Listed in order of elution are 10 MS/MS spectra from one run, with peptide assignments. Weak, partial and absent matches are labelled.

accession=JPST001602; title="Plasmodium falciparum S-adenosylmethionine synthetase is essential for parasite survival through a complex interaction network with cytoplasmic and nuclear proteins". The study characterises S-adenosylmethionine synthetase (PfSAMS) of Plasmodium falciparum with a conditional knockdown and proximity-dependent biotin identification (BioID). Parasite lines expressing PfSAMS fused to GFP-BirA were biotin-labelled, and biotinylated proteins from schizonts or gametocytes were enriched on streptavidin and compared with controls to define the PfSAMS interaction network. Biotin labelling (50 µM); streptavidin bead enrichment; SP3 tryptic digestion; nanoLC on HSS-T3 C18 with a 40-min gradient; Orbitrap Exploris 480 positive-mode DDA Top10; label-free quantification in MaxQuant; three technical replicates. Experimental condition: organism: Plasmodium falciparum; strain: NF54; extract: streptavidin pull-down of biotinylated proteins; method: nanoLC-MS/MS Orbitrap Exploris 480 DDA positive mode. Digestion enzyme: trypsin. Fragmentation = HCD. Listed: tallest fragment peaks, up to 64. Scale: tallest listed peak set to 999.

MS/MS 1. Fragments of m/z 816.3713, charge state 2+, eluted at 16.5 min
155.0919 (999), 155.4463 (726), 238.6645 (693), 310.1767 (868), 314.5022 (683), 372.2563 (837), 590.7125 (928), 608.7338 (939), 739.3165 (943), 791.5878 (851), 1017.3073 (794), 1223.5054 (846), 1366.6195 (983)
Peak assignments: 310.1767 is y2 +YK | 1366.6195 is y11 | 1223.5054 is b10 | 739.3165 is y12-NH3++
Best hit: HQDLEDQNQDVYK (likely)

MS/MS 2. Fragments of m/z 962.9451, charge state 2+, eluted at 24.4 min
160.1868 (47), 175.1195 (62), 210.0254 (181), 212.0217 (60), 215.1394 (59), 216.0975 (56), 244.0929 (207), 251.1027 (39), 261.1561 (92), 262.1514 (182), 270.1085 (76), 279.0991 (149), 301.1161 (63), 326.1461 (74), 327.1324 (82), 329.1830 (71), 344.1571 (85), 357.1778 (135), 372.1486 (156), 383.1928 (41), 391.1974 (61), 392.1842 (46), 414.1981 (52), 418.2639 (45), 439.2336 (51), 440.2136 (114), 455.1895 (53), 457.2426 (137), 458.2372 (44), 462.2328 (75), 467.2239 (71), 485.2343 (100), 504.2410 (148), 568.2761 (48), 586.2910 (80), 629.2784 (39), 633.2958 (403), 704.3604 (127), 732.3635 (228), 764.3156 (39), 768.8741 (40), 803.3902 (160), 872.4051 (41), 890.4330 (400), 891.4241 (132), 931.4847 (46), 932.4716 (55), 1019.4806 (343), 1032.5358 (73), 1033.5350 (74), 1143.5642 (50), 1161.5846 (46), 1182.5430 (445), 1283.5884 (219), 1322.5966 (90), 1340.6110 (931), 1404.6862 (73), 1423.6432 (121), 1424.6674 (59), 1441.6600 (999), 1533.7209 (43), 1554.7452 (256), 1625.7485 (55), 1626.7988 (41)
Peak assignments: 261.1561 is y2 +NK | 504.2410 is y4 +NE | 704.3604 is y6 +SI | 932.4716 is y8 +N[+0.9840]L | 1033.5350 is y9 +T | 1161.5846 is y10 +Q | 1404.6862 is y12 +NE | 1533.7209 is y13 +E | 279.0991 is b2 +YD | 392.1842 is b3 +I | 764.3156 is b6 +ENE | 1143.5642 is y10-H2O | 872.4051 is y15-H2O++ | 251.1027 is a2
Best hit: YDIENEQTN[+0.9840]LSINENK (toss-up); else YDIENEQ[+0.9840]TNLSINENK (long shot)
Positional isomers that this scan does not fully resolve.

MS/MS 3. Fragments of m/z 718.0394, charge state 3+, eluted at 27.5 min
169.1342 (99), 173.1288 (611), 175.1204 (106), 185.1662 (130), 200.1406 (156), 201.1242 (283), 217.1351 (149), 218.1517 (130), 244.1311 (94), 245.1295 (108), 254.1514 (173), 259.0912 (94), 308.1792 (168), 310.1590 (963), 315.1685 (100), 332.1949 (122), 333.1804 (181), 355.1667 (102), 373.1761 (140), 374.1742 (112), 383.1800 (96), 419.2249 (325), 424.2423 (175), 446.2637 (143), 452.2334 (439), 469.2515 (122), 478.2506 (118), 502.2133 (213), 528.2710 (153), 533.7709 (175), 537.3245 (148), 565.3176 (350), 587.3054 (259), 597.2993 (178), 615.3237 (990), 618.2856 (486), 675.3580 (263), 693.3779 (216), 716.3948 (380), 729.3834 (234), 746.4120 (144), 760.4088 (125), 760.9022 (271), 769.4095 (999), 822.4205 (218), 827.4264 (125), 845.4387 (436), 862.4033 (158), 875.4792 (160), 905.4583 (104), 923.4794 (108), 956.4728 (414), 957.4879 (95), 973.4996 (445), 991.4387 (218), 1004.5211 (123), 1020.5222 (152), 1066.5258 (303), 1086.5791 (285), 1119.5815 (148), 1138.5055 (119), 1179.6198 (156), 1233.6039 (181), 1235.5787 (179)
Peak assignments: 218.1517 is y2 +AK | 332.1949 is y3 +N | 419.2249 is y4 +S | 308.1792 is y6++ +PV | 716.3948 is y7 +T | 845.4387 is y8 +E | 973.4996 is y9 +Q | 1086.5791 is y10 +I | 769.4095 is y12++ +PK[+226.0776] | 244.1311 is b2 +DK | 373.1761 is b3 +E | 502.2133 is b4 +E | 1066.5258 is b7 +IPK[+226.0776] | 533.7709 is b7++ | 1179.6198 is b8 +I | 200.1406 is y2-H2O | 201.1242 is y2-NH3 | 315.1685 is y3-NH3 | 827.4264 is y8-H2O | 956.4728 is y9-NH3 | 478.2506 is y9-H2O++ | 760.4088 is y12-H2O++ | 760.9022 is y12-NH3++ | 355.1667 is b3-H2O | 597.2993 is b5-H2O | 259.0912 is int(EE) | 424.2423 is int(PK[+226.0776]-CO) | 452.2334 is int(PK[+226.0776]) | 565.3176 is int(IPK[+226.0776]) | 693.3779 is int(PK[+226.0776]IQ) | 822.4205 is int(PK[+226.0776]IQE)
Best hit: DKEEIPK[+226.0776]IQETPVSNAK (very likely)
Calculated mass: 2151.0882 Da; Intensity explained: 51%; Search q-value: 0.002; Residues the ladder does not order: D1-K2, P6-K7, P12-V13, A16-K17

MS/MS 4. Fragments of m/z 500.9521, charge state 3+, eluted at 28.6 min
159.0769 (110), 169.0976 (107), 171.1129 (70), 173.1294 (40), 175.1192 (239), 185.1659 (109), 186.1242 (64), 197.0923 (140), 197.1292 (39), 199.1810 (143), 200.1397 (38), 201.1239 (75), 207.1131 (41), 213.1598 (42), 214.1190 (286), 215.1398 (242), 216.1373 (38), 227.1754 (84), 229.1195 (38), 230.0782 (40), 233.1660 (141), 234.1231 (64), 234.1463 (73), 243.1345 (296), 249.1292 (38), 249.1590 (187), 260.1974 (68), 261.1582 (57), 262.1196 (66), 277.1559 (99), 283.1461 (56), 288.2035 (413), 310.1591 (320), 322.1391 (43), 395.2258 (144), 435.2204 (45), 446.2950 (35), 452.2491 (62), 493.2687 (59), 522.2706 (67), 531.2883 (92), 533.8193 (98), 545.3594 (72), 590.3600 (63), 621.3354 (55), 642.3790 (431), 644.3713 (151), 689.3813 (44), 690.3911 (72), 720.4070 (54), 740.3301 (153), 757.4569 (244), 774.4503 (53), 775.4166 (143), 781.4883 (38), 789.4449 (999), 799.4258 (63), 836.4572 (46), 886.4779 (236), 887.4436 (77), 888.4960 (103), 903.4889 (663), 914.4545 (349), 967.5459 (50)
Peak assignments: 234.1463 is y2 +SK | 446.2950 is y4 +VI | 545.3594 is y5 +V | 781.4883 is y7 +HV | 967.5459 is y9 +AD | 533.8193 is y10++ +V | 590.3600 is y11++ +L | 159.0769 is b2 +SA | 322.1391 is b3 +Y | 435.2204 is b4 +L | 216.1373 is y2-H2O | 215.1398 is y4-NH3++
Best hit: SAYLVADHVVVISK (likely)

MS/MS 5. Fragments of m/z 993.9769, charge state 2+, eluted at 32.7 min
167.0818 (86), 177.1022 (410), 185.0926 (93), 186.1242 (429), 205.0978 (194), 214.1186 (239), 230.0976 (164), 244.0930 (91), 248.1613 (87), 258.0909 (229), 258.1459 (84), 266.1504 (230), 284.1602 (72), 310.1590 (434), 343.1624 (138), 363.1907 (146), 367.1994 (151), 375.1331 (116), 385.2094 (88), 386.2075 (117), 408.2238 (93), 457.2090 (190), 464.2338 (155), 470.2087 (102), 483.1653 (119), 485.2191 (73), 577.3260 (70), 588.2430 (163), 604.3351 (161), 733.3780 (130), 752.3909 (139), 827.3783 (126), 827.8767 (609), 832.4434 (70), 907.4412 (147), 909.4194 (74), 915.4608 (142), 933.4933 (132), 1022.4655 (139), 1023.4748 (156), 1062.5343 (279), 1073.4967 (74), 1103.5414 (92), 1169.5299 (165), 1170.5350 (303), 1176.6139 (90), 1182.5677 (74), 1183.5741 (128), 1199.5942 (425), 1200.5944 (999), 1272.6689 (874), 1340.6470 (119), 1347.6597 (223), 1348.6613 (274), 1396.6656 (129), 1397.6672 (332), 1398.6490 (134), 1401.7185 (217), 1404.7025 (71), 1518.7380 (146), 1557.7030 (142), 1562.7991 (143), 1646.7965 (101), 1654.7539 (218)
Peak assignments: 604.3351 is y5 | 733.3780 is y6 +E | 832.4434 is y7 +V | 933.4933 is y8 +T | 1062.5343 is y9 +E | 1272.6689 is y11 +PI | 214.1186 is b2 +NV | 343.1624 is b3 +E | 457.2090 is b4 +N | 258.1459 is y2-NH3 | 386.2075 is y3-H2O | 186.1242 is a2
Best hit: NVENM[+15.9949]E[-18.0106]PIETVESIEQK (very likely)
Calculated mass: 1985.9252 Da; Intensity explained: 23%; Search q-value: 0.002; Residues the ladder does not order: N1-V2, M5-E6, P7-I8, S13-K17

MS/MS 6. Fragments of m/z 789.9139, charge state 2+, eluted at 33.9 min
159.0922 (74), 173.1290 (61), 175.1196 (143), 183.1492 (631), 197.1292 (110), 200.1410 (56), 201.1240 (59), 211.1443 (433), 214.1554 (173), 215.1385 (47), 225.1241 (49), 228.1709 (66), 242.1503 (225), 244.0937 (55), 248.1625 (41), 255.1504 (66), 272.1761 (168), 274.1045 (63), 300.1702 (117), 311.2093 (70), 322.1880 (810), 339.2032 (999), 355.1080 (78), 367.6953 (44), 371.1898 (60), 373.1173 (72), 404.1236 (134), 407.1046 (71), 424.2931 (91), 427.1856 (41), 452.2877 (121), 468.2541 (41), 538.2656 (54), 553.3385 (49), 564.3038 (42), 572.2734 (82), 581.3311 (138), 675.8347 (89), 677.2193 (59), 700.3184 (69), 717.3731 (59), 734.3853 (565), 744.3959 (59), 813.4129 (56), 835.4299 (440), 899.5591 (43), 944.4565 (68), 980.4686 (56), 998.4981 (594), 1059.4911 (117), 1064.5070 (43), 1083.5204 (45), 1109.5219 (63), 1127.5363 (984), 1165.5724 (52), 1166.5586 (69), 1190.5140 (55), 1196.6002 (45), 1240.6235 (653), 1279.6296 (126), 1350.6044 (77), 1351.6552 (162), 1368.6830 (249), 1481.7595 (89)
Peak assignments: 175.1196 is y1 +R | 322.1880 is y2 +F | 538.2656 is y4 +TD | 734.3853 is y6 +PV | 367.6953 is y6++ | 835.4299 is y7 +T | 998.4981 is y8 +Y | 1127.5363 is y9 +E | 1240.6235 is y10 +I | 1368.6830 is y11 +Q | 1481.7595 is y12 +L | 211.1443 is b2 +PL | 339.2032 is b3 +Q | 452.2877 is b4 +I | 581.3311 is b5 +E | 744.3959 is b6 +Y | 1109.5219 is y9-H2O | 1351.6552 is y11-NH3 | 675.8347 is y11-H2O++ | 564.3038 is b5-NH3 | 183.1492 is a2 | 311.2093 is a3 | 424.2931 is a4 | 553.3385 is a5 | 173.1290 is int(VT-CO) | 197.1292 is int(PV) | 201.1240 is int(VT) | 214.1554 is int(LQ-CO) | 242.1503 is int(LQ)
Best hit: PLQIEYTPVTDFR (near certain)
Calculated mass: 1577.8090 Da; Intensity explained: 77%; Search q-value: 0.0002; Residues the ladder does not order: P8-V9, T10-D11

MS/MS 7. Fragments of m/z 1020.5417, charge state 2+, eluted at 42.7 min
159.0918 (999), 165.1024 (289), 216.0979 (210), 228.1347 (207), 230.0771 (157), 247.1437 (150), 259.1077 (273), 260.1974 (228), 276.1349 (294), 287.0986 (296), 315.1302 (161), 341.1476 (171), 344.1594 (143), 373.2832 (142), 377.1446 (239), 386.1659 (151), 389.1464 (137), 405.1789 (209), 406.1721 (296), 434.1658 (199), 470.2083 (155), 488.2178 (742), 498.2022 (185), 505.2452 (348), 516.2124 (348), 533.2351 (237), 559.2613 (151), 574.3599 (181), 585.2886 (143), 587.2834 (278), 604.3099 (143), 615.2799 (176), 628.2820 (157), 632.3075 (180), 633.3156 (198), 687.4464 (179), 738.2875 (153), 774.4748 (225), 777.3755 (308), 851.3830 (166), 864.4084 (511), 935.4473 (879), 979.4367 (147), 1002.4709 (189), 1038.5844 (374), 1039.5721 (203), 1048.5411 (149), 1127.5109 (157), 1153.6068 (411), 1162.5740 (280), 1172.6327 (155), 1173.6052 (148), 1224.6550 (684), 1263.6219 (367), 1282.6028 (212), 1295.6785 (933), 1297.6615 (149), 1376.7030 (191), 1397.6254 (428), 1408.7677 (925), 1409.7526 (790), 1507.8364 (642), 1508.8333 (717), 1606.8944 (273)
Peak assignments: 260.1974 is y2 +IK | 373.2832 is y3 +I | 574.3599 is y5 +NS | 687.4464 is y6 +I | 774.4748 is y7 +S | 1038.5844 is y9 +TY | 1153.6068 is y10 +D | 1224.6550 is y11 +A | 1295.6785 is y12 +A | 1408.7677 is y13 +L | 1507.8364 is y14 +V | 1606.8944 is y15 +V | 287.0986 is b3 +GN[+0.9840]N | 434.1658 is b4 +F | 533.2351 is b5 +V | 632.3075 is b6 +V | 1002.4709 is b10 | 604.3099 is y11-NH3++ | 516.2124 is b5-NH3 | 615.2799 is b6-NH3 | 259.1077 is a3 | 406.1721 is a4 | 377.1446 is int(N[+0.9840]NF) | 1508.8333 is y14 M+1
Best hit: GN[+0.9840]NFVVLAADTYSINSIIK (toss-up); else GNN[+0.9840]FVVLAADTYSINSIIK (long shot)
Positional isomers that this scan does not fully resolve.

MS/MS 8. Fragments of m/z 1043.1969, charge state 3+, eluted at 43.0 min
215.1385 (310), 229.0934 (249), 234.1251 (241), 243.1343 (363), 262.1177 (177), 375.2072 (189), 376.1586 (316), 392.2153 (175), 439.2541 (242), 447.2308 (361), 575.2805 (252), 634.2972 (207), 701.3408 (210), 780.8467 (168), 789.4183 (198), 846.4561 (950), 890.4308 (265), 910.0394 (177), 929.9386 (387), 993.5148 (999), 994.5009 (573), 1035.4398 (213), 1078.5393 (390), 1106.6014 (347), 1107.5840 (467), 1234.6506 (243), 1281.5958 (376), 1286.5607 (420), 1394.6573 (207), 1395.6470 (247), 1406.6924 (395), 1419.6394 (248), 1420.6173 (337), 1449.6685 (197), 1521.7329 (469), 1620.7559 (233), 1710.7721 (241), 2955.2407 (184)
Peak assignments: 447.2308 is y4 | 575.2805 is y5 +Q | 789.4183 is y7 +TI | 846.4561 is y8 +G | 993.5148 is y9 +F | 1106.6014 is y10 +L | 1234.6506 is y12 +GA | 1406.6924 is y14 +GN[+0.9840] | 1521.7329 is y15 +D | 243.1343 is b2 +EL | 1281.5958 is b11 | 1394.6573 is b12 +I | 215.1385 is a2
Best hit: ELLESDDKFGFIIVDGN[+0.9840]GALFGTIQGNTR (very likely)
Calculated mass: 3126.5510 Da; Intensity explained: 45%; Residues the ladder does not order: E1-L2, L3-F11, I13-V14, G16-N17, G18-A19, T23-I24, G26-R29

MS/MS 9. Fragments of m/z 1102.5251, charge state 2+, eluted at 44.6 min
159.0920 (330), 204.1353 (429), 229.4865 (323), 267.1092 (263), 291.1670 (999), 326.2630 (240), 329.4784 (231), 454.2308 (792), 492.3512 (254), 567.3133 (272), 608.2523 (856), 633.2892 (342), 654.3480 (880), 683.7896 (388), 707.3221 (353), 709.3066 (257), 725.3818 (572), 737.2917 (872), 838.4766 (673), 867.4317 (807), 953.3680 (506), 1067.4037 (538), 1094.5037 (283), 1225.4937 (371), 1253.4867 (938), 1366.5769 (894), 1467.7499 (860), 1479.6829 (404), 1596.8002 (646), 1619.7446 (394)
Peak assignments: 204.1353 is y2 +GK | 291.1670 is y3 +S | 454.2308 is y4 +Y | 567.3133 is y5 +L | 654.3480 is y6 +S | 725.3818 is y7 +A | 838.4766 is y8 +L | 1467.7499 is y13 | 1596.8002 is y14 +E | 867.4317 is y15++ +H | 608.2523 is b5 | 737.2917 is b6 +E | 953.3680 is b8 +SE | 1067.4037 is b9 +N | 1253.4867 is b10 +W | 1366.5769 is b11 +I | 683.7896 is b11++ | 1479.6829 is b12 +L | 1619.7446 is b14-H2O | 1225.4937 is a10 | 267.1092 is int(HE) | 159.0920 is immonium W
Best hit: C[+39.9949]VDIHESENWILASLYSGK (likely)

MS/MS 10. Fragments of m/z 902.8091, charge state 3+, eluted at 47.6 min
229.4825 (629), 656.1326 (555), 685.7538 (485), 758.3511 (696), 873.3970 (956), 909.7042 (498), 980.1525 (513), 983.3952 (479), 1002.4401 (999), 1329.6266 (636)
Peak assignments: 758.3511 is y5 | 873.3970 is y6 +N[+0.9840] | 1002.4401 is y7 +E | 1329.6266 is y10 +DIV
Best hit: IKPTPIDEAISLVDIVEN[+0.9840]C[+57.0215]IFYR (toss-up)